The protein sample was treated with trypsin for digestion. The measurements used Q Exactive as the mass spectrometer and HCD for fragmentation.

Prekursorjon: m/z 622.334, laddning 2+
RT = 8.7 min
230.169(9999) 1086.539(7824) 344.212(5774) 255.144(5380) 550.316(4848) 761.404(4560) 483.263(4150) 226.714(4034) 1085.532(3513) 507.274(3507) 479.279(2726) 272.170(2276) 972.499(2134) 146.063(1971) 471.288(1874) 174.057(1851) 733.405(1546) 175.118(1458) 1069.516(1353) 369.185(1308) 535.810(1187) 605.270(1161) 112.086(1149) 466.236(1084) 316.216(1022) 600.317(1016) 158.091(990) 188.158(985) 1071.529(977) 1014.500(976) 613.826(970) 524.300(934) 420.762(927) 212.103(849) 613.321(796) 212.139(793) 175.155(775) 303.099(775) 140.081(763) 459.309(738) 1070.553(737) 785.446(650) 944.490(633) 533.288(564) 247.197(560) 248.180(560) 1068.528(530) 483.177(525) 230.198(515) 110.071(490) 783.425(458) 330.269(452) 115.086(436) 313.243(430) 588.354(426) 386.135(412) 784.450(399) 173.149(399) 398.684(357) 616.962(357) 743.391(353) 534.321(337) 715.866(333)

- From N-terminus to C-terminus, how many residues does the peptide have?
  Residue count: 8.

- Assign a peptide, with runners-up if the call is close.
  [+42.0106]-METK[+229.1629]PNPR
Assignment confidence: very high

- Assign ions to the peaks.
  y(1): 175.118
y(2): 272.170
y(4): 483.263
y(5)^2: 420.762
y(6)^2: 471.288
y(7)^2: 535.810
b(1): 174.057
b(2): 303.099
b(4): 761.404
b(6): 972.499
y(1)-NH3: 158.091
y(2)-NH3: 255.144
y(3)-NH3: 369.185
y(4)-NH3: 466.236
b(3)-H2O: 386.135
b(4)-H2O: 743.391
a(1): 146.063
a(4): 733.405
a(6): 944.490
p-H2O^2: 613.321
p-NH3^2: 613.826
internal ETK[+229.1629]: 588.354
imm. R-NH3: 112.086
whole tag: 230.169

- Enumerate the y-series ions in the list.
  y1, y2, y4, y5, y6 and y7.